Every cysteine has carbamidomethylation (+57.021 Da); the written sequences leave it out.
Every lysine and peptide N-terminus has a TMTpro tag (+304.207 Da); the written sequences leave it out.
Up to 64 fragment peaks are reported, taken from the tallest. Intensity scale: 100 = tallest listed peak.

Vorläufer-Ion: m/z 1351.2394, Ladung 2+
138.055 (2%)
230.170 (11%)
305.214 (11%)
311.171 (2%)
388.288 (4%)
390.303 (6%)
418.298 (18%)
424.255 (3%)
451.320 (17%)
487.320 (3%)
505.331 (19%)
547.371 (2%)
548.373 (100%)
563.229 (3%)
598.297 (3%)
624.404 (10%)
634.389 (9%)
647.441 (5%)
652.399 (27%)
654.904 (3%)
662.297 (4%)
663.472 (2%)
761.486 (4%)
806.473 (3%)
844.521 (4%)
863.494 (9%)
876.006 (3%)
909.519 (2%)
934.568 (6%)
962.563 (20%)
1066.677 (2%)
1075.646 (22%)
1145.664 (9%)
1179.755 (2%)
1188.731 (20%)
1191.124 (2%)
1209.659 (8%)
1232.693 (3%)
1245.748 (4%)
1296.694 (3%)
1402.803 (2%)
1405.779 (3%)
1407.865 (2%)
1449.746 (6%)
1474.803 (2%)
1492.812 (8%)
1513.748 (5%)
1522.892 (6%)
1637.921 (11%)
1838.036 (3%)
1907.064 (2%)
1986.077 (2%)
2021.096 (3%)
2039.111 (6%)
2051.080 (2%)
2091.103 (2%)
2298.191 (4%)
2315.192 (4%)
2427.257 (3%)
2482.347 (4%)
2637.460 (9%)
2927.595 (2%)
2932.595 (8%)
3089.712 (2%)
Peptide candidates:
1) LSFPGGVLIGCSPGFM[+15.9949]NVPK (very high, 98%)
Formula: C111[13C]14H199N25[15N]4O32S2 | Error: +0.5 ppm | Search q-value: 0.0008 | Protein match: Electron transfer flavoprotein-ubiquinone oxidoreductase (ETFDH, A0A9F2R5J8) | Protein's organism: Python bivittatus | Observed mass: 2700.464 Da | Stretches of unproven order: P4-G5, P13-M16
Annotated peaks: 548.373: y2, 652.399: b3, 1075.646: b8, 1188.731: b9, 962.563: b7, 505.331: b2, 418.298: b1, 451.320: y1, 305.214: tag ion, 624.404: a3, 1145.664: y8-CH4SO, 634.389: b3-H2O, 863.494: b6, 1492.812: b12, 1209.659: y8, 390.303: a1, 934.568: a7, 1449.746: y11-CH4SO, 647.441: y3, 1513.748: y11, 844.521: y5-CH4SO, 1245.748: b10, 662.297: internal PGFM[+15.9949]NV, 761.486: y4, 1232.693: y9-CH4SO, 1296.694: y9, 1405.779: b11, 563.229: internal PGFM[+15.9949]N, 487.320: b2-H2O, 806.473: b5, 424.255: internal PGGVL, 1986.077: y17-CH4SO, 311.171: internal NVP, 1474.803: b12-H2O

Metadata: Origin (species): Python bivittatus. Recorded for this sample: material: heart ventricle tissue; mixed: pooled feeding timepoints (TMT multiplex). Digestion of the proteins employed trypsin. Instrument | Q Exactive HF-X. Processing: isotope clusters collapsed and converted to charge 1; other peaks left as measured.